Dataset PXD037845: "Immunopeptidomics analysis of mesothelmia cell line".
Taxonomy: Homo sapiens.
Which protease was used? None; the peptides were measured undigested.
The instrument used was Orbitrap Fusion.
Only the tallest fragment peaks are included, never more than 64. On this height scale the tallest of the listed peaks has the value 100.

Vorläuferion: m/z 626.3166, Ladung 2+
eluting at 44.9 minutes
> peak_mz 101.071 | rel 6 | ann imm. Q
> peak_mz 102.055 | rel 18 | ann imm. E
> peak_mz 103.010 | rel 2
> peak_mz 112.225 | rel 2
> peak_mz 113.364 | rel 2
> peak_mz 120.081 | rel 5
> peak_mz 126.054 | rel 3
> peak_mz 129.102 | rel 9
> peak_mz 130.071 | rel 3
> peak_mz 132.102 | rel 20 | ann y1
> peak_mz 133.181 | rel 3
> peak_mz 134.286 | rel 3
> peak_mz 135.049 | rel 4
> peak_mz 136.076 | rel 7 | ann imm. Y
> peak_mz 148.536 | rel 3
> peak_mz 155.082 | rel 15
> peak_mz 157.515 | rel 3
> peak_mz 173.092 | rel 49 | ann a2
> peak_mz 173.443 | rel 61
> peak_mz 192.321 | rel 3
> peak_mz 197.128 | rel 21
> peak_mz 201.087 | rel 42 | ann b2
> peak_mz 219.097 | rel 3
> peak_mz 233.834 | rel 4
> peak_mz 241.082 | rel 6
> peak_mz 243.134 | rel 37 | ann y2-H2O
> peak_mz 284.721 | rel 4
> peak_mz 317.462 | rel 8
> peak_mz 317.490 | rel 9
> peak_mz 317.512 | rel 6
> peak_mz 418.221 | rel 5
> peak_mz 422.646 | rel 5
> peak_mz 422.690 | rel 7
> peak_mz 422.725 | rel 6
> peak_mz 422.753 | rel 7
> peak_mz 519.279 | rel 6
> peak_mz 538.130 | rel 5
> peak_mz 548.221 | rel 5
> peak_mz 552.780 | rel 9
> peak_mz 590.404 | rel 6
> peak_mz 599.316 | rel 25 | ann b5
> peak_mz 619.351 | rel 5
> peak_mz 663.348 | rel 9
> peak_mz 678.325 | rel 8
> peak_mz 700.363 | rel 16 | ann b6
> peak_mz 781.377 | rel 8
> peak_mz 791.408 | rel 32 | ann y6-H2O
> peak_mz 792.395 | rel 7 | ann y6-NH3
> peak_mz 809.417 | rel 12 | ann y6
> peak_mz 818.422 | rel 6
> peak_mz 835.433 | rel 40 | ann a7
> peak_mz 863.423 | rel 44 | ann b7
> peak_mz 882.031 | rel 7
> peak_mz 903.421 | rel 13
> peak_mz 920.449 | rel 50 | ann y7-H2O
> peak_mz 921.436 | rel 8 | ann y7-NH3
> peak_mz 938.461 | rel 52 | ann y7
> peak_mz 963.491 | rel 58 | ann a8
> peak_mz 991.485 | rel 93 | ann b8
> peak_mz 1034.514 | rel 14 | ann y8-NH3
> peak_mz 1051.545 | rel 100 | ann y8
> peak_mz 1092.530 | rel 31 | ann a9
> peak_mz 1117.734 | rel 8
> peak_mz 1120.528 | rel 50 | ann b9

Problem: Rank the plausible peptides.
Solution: {"AELERTYQEI": "almost certain"}

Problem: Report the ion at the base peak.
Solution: Peak at m/z 1051.545, assigned y8: the last 8 residues (LERTYQEI), charge 1+.